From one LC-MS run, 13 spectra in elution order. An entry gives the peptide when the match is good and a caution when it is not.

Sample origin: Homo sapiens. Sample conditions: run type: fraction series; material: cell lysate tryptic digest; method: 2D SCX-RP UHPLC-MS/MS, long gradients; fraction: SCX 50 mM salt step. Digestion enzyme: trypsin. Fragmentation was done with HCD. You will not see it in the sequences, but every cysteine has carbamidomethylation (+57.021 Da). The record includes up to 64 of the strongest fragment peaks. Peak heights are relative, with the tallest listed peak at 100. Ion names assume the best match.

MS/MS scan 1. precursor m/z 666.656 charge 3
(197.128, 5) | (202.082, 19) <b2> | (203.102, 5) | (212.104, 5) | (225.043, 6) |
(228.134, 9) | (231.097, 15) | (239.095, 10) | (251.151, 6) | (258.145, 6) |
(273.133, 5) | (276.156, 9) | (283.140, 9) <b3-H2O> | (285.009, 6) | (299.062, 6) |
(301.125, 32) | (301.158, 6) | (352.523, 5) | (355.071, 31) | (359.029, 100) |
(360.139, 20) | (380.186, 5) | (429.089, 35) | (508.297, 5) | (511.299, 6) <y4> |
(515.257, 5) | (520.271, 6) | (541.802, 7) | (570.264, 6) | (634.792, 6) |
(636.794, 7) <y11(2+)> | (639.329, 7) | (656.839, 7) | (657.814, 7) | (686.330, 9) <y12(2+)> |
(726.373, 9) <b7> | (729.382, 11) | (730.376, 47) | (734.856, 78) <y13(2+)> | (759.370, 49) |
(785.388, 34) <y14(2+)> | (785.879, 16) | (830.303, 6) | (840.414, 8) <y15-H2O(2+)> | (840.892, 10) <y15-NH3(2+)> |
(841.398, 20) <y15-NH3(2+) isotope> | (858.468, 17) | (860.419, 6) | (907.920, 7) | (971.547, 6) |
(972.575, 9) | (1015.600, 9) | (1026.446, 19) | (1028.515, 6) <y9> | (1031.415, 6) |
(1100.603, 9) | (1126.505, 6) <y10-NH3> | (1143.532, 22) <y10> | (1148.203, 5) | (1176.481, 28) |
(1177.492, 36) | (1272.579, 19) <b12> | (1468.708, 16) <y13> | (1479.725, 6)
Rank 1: NSVQTPVEN[Deamidated]STNSQHQVK
Assignment confidence: 0.55
Next best: NSVQTPVENSTN[Deamidated]SQHQVK (0.20); NSVQTPVENSTNSQ[Deamidated]HQVK (0.20)
Localization is not certain.
Measured neutral mass: 1996.946 Da

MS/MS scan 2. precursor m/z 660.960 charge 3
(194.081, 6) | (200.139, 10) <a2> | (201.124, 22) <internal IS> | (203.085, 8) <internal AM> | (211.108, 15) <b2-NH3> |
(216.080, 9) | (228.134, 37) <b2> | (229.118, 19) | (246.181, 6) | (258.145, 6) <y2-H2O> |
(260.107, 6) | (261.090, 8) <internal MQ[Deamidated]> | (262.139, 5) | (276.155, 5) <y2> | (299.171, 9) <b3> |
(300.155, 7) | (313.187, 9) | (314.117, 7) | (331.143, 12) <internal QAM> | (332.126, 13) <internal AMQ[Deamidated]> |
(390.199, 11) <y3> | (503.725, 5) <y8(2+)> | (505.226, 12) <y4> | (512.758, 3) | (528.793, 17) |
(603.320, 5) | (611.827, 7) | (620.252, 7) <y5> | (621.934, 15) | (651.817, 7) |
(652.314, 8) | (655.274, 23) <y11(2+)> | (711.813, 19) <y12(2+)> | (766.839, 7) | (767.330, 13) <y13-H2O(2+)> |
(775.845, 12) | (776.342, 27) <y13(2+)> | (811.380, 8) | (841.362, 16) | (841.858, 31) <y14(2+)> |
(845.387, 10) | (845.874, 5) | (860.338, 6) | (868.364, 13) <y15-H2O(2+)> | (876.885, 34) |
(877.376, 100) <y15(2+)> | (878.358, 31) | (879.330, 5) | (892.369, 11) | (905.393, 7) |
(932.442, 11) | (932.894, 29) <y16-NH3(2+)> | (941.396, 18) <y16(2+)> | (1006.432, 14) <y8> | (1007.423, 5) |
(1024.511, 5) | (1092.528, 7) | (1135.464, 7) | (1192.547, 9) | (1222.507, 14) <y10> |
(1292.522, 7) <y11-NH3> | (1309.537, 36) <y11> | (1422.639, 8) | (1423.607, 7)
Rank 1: VQAMQ[Deamidated]ISSEKEEDDNEK
Assignment confidence: 0.85
Next best: VQAMQISSEKEEDDNEK with an M+1 precursor (0.10)
Intensity explained: 60%
Measured neutral mass: 1979.858 Da

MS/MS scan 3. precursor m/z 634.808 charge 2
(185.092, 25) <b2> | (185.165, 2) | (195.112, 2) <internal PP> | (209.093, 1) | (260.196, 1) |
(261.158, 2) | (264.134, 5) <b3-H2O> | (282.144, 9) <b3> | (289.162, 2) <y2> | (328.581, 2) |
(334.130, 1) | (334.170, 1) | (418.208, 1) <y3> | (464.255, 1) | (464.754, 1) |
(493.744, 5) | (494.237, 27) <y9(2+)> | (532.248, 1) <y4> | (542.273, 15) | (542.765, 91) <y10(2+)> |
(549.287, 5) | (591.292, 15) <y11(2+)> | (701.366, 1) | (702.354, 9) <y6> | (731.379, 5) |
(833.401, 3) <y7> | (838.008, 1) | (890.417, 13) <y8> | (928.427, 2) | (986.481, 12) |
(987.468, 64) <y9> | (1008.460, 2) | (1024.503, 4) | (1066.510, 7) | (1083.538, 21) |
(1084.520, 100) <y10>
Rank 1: SPPPGMGLNQ[Deamidated]NR
Assignment confidence: 0.60
Next best: SPPPGMGLN[Deamidated]QNR (0.30); SPPPGMGLNQN[Deamidated]R (0.05)
Localization is not certain.
Measured neutral mass: 1267.601 Da

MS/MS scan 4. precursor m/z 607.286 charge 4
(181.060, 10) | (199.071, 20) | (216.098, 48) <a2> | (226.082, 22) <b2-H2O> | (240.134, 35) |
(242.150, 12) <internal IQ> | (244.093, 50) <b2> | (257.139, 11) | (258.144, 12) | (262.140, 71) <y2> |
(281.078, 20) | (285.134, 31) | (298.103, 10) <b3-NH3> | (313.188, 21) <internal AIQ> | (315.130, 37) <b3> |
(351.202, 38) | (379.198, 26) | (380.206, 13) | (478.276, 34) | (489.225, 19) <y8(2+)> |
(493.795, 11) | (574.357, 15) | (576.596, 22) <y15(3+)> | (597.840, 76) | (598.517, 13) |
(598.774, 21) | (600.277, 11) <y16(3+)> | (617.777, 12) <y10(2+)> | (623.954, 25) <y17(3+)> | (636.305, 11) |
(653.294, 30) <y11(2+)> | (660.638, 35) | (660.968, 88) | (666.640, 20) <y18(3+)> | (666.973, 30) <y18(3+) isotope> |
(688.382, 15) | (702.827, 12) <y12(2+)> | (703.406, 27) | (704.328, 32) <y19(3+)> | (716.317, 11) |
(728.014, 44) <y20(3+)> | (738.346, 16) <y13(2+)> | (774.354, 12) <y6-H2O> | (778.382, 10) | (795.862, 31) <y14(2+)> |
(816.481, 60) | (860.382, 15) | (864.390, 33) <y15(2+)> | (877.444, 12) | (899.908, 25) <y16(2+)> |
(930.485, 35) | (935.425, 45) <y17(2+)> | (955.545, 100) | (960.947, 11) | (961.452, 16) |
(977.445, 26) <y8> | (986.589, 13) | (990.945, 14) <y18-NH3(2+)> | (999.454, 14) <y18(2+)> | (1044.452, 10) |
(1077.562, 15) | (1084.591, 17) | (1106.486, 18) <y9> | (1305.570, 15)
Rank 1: NEAIQAAHDAVAQEGQCRVDDK with an M+1 precursor
Assignment confidence: 0.90
Intensity explained: 46%
Measured neutral mass: 2425.115 Da (M+1 peak)

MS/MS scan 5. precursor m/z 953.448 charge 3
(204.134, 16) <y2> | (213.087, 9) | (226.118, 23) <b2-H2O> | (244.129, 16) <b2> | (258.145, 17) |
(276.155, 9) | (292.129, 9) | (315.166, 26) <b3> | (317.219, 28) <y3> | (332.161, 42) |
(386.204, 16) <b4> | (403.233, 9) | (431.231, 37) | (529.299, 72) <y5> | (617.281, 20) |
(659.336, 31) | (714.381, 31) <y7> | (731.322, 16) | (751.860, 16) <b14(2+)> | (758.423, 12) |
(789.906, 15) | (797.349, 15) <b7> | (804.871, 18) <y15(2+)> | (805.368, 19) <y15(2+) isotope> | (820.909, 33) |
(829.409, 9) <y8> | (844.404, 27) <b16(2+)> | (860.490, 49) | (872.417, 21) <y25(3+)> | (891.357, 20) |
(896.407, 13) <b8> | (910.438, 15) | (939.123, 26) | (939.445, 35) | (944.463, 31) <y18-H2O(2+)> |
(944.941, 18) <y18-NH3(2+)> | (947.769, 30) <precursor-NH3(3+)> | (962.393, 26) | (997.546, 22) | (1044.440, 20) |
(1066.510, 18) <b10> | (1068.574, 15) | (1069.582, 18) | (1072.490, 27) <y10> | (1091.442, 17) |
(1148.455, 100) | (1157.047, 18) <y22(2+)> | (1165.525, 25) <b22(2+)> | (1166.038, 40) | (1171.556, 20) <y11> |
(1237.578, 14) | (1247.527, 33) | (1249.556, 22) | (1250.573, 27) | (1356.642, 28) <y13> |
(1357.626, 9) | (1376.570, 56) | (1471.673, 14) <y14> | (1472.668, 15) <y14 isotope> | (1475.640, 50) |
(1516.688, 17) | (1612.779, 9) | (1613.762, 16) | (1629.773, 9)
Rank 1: [Carbamyl]-SIAACHNVGLLAHDGQVNEDGQPDLGK
Assignment confidence: 0.90
Intensity explained: 40%
Measured neutral mass: 2857.322 Da

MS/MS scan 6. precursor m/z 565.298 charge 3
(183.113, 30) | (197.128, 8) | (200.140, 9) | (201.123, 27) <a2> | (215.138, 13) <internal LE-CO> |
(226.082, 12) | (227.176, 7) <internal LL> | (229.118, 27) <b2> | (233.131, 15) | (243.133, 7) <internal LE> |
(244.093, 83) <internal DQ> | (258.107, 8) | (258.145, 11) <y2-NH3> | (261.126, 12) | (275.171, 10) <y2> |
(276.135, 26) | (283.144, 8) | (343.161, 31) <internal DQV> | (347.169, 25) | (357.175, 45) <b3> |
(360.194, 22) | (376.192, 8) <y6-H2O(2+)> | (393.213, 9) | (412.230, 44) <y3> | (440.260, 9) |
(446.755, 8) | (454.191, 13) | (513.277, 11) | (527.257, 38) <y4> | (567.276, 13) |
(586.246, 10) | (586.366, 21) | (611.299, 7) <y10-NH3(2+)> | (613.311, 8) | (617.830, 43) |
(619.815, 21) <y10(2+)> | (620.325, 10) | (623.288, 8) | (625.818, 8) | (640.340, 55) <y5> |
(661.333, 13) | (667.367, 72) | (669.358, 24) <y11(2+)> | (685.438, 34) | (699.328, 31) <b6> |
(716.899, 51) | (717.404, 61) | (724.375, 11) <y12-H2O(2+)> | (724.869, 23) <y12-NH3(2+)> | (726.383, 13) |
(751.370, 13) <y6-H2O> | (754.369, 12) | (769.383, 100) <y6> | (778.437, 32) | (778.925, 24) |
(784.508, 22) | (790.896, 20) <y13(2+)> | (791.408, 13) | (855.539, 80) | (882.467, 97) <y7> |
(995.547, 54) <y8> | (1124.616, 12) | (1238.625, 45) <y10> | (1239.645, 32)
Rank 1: IDQVN[Deamidated]QLLELDHQK
Assignment confidence: 0.60
Next best: IDQVNQ[Deamidated]LLELDHQK (0.40)
Localization is not certain.
Measured neutral mass: 1692.872 Da

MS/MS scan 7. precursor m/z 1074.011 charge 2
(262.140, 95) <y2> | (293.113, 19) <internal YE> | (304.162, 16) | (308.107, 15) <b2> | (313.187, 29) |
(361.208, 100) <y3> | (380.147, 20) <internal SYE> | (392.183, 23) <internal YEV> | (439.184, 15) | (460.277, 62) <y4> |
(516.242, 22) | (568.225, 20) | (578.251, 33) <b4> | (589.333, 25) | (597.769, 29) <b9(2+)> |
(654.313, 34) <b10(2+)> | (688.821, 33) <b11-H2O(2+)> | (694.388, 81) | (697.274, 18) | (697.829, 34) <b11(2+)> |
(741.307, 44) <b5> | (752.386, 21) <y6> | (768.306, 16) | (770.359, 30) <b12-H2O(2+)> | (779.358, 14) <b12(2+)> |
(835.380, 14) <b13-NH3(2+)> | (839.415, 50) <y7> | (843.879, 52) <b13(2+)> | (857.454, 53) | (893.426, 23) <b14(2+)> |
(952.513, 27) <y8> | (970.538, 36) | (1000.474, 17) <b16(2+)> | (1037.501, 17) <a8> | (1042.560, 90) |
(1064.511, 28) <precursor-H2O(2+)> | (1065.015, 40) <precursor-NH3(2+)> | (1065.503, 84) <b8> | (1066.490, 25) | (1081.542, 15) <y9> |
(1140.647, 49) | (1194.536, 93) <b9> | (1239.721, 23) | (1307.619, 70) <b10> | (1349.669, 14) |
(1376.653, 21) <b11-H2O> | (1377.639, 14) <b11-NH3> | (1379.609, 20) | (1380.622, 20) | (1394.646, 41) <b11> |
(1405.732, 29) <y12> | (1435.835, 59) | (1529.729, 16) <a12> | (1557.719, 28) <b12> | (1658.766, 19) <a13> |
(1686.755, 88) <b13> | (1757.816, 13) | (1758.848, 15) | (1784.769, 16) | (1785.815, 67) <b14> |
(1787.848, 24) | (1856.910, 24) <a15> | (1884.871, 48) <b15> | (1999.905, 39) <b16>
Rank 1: FCNRYPNIELSYEVVDK with an M+1 precursor
Assignment confidence: 0.90
Intensity explained: 69%
Measured neutral mass: 2146.007 Da (M+1 peak)

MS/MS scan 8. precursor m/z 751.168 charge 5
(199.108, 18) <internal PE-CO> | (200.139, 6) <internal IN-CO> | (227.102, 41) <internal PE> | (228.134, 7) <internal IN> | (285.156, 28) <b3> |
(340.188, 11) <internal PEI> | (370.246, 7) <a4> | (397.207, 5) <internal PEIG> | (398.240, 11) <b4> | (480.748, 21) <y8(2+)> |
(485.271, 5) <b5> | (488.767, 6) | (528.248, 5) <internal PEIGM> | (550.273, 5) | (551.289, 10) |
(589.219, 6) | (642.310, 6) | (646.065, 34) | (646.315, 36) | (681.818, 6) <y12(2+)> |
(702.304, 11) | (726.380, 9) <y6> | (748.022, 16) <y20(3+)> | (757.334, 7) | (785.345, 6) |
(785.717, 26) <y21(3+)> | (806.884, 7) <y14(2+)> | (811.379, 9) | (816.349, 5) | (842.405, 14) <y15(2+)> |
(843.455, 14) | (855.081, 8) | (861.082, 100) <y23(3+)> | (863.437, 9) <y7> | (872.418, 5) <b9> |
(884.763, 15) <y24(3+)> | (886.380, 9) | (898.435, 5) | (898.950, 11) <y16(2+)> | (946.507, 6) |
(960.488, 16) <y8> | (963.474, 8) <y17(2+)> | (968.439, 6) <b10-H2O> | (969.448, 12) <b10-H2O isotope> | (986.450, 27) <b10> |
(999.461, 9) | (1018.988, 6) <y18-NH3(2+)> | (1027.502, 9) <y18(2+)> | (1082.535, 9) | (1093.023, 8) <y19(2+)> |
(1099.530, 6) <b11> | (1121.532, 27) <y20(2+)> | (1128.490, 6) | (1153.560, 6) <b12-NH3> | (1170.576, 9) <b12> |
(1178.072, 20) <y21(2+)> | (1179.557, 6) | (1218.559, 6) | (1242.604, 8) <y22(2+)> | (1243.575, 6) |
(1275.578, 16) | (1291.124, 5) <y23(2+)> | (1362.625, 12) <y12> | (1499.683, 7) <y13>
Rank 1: GINLSSGDQNLAPEIGMQEIALHSGEEPHAEEHLK with an M+1 precursor
Assignment confidence: 0.90
Intensity explained: 70%
Measured neutral mass: 3750.804 Da (M+1 peak)

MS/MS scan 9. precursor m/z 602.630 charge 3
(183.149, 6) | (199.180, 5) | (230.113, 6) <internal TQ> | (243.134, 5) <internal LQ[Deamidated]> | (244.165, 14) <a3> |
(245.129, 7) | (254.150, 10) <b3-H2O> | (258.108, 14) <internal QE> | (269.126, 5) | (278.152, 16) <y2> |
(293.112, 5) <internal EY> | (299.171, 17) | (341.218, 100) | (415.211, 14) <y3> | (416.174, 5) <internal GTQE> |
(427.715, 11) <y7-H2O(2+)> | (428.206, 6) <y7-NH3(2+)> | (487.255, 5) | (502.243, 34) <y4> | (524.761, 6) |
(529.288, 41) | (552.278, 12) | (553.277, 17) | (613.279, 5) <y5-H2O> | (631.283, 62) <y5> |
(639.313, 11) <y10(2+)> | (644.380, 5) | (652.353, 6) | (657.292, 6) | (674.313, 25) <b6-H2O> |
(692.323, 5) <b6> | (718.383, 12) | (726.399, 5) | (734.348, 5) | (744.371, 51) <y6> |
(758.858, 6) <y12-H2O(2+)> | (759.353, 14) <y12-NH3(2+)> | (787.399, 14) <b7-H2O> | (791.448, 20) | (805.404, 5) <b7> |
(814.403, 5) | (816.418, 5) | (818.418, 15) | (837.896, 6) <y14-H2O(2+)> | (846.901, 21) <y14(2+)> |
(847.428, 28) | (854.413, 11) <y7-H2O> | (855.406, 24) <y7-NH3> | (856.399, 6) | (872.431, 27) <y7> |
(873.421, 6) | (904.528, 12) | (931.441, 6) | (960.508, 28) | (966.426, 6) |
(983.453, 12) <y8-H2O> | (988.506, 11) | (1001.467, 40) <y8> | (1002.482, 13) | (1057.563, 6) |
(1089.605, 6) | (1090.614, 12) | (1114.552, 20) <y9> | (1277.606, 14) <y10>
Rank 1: LGTQEYLQ[Deamidated]QLESHMK
Assignment confidence: 0.98
Intensity explained: 54%
Measured neutral mass: 1804.868 Da

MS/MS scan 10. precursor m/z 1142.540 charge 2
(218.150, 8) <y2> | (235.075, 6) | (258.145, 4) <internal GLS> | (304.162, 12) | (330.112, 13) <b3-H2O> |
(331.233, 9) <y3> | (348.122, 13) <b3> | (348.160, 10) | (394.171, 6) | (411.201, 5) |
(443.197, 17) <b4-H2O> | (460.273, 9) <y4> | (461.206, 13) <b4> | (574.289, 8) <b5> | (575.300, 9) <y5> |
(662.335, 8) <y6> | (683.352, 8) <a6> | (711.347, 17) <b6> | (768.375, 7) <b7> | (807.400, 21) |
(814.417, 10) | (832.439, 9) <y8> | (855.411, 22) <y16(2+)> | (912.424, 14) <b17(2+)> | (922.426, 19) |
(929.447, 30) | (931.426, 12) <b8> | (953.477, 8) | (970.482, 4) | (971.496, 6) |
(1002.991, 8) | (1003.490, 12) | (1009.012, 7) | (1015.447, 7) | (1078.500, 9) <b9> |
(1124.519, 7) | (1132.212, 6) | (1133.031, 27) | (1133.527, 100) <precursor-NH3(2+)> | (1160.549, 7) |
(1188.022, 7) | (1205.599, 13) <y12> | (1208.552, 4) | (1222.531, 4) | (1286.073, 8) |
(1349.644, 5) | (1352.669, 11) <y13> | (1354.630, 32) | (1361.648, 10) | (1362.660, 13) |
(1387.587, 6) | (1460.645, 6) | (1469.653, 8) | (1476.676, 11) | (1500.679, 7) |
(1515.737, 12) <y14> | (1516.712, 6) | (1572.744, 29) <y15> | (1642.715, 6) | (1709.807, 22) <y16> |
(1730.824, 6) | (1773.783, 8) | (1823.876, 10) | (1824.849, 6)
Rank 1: DMTLIHGYFGSTQGLSDELAK with an M+1 precursor
Assignment confidence: 0.90
Intensity explained: 51%
Measured neutral mass: 2283.065 Da (M+1 peak)

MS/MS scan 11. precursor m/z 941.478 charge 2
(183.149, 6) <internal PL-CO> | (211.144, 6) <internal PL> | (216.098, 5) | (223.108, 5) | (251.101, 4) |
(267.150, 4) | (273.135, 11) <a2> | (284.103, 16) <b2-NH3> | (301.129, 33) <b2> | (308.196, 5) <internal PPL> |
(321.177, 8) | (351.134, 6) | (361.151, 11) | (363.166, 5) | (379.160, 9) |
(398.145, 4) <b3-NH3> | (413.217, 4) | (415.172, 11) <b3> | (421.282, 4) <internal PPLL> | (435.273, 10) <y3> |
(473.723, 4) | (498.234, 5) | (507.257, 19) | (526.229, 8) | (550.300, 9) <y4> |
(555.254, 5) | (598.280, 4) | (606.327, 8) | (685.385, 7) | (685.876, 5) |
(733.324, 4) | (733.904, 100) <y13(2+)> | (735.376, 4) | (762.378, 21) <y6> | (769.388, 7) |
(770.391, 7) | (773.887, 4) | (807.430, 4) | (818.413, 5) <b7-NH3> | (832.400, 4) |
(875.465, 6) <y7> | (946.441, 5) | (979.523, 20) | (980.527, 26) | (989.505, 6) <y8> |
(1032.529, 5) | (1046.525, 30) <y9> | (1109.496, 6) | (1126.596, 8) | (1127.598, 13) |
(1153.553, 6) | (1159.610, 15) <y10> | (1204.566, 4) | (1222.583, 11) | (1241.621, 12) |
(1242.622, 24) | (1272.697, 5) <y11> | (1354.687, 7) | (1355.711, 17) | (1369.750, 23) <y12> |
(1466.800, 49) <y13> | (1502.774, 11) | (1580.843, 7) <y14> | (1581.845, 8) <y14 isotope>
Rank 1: NWNPPLLGNLPDDFLR with an M+1 precursor
Assignment confidence: 0.80
Next best: NWN[Deamidated]PPLLGNLPDDFLR (0.05)
Measured neutral mass: 1880.941 Da (M+1 peak)

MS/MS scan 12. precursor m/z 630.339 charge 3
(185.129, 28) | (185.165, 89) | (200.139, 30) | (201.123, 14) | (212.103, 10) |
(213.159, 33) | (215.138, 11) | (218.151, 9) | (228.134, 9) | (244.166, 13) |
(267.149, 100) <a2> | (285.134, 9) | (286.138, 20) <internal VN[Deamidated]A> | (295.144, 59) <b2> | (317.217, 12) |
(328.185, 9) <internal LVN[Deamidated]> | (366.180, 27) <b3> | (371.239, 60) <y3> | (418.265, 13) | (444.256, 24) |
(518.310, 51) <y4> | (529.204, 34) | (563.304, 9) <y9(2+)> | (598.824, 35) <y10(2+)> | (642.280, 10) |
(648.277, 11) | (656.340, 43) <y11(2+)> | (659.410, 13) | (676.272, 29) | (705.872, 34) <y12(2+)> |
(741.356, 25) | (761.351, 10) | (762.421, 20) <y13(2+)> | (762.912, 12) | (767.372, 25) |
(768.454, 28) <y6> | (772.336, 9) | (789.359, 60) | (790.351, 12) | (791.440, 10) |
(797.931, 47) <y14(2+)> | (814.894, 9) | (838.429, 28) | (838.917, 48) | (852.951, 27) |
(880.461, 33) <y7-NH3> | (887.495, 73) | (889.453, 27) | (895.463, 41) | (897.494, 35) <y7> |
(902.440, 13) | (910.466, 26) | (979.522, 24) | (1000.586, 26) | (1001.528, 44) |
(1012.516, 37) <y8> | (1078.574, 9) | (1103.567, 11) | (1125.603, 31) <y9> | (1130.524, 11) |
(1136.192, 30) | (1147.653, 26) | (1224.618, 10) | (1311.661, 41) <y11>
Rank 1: FFALVN[Deamidated]ALDEHLFPVR
Assignment confidence: 0.99
Intensity explained: 41%
Measured neutral mass: 1887.995 Da

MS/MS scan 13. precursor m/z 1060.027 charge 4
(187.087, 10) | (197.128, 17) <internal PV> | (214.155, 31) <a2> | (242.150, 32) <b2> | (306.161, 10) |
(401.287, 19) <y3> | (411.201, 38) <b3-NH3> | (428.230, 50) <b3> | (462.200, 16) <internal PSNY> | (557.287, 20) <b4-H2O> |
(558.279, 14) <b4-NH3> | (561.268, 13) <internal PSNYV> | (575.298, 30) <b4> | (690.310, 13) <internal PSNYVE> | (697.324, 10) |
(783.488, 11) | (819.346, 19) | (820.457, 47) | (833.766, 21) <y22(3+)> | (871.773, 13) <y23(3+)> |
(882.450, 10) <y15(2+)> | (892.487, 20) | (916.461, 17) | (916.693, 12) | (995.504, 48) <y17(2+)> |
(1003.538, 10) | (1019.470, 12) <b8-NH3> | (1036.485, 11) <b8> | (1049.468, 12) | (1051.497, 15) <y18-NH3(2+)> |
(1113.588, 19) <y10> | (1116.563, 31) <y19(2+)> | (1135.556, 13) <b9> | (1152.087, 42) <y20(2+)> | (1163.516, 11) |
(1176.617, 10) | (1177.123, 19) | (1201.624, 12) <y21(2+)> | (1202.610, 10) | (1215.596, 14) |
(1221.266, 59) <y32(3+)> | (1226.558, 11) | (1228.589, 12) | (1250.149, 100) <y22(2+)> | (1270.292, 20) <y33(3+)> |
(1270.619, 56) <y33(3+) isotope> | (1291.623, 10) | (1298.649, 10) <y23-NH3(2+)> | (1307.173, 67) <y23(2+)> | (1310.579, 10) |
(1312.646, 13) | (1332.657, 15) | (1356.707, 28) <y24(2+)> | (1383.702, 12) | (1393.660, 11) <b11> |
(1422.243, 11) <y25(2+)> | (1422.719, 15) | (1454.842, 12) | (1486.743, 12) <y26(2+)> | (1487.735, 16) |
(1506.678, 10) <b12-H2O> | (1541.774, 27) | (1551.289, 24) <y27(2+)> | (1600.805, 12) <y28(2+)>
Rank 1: QLWFPSNYVEEMVNPVALEPEREHLDENSPLGDLLR with an M+1 precursor
Assignment confidence: 0.90
Intensity explained: 71%
Measured neutral mass: 4236.079 Da (M+1 peak)